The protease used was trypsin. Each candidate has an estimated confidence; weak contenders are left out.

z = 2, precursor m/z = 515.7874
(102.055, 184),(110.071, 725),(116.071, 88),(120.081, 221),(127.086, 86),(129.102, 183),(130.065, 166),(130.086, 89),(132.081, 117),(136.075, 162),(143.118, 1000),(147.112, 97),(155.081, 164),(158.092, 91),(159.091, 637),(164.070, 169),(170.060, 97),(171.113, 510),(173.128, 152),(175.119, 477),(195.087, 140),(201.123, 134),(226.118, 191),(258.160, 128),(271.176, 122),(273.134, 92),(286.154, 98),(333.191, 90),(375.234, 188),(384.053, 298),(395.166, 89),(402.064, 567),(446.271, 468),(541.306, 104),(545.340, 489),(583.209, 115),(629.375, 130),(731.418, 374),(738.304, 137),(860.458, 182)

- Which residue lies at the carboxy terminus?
  Arginine, symbol R.

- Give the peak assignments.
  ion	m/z
y1	175.12
y3	375.23
y4	446.27
y5	545.34
y6	731.42
y7	860.46
b2	171.11
y1-NH3	158.09
y2-NH3	271.18
a2	143.12
int SI-CO	173.13
int SI	201.12
int WV-CO	258.16
int WV	286.15
imm(E)	102.06
imm(W)	159.09

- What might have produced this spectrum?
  {"GLEWVASIR": 0.99}

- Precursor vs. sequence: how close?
  Calculated m/z 515.7876 implies an error of -0.5 ppm.

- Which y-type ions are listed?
  y1, y3, y4, y5, y6 and y7.